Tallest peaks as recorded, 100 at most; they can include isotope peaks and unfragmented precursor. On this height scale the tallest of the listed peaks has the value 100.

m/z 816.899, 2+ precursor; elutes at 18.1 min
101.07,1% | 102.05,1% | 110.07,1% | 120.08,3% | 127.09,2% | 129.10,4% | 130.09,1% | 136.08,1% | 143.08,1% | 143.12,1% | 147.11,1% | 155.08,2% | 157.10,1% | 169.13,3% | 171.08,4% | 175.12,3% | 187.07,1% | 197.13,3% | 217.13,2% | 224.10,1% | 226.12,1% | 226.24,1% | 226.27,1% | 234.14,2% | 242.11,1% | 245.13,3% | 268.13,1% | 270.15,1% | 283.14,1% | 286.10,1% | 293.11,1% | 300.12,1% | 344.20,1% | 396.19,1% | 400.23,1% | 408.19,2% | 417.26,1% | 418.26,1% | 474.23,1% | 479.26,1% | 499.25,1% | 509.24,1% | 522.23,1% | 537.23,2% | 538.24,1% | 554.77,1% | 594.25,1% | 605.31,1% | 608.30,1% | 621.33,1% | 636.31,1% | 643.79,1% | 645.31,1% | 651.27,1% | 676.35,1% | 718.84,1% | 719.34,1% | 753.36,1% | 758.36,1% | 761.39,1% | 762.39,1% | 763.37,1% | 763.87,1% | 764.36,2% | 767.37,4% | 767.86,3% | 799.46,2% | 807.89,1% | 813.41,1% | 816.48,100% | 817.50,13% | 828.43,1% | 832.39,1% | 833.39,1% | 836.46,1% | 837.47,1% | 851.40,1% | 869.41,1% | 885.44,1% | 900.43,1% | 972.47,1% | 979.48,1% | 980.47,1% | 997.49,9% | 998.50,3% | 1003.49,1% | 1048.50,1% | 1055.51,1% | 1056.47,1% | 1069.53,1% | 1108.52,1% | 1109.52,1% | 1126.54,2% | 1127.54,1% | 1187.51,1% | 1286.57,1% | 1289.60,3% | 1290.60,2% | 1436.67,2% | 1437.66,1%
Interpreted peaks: 102.05 -> Imm-E; 110.07 -> Imm-H; 120.08 -> Imm-F; 129.10 -> y1-H2O; 130.09 -> y1-NH3; 136.08 -> Imm-Y; 147.11 -> y1; 169.13 -> a2; 197.13 -> b2; 217.13 -> internal-PF-CO; 234.14 -> y2; 245.13 -> internal-PF; 293.11 -> internal-YE; 344.20 -> b3; 408.19 -> internal-PFY; 499.25 -> y9^2; 522.23 -> internal-PSHAE; 537.23 -> internal-PFYE; 538.24 -> internal-PFYE isotope; 554.77 -> y10-H2O^2; 605.31 -> y5; 608.30 -> a5; 636.31 -> b5; 643.79 -> b11^2; 676.35 -> y6; 718.84 -> y12^2; 719.34 -> y12^2 isotope; 758.36 -> y13-H2O^2; 767.37 -> y13^2; 767.86 -> y13^2 isotope; 807.89 -> precursor-H2O^2; 813.41 -> y7; 900.43 -> y8; 979.48 -> y9-H2O; 980.47 -> y9-NH3; 997.49 -> y9; 998.50 -> y9 isotope; 1108.52 -> y10-H2O; 1109.52 -> y10-H2O isotope; 1126.54 -> y10; 1127.54 -> y10 isotope; 1286.57 -> b11; 1289.60 -> y11; 1290.60 -> y11 isotope; 1436.67 -> y12; 1437.66 -> y12 isotope
Rank 1: VPFYEPSHAEELSK, secure
Monoisotopic mass: 1631.7831 Da
Neutral mass: 1631.783 Da

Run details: Enzymatic digestion was performed using trypsin. Recorded on Orbitrap Exploris 480.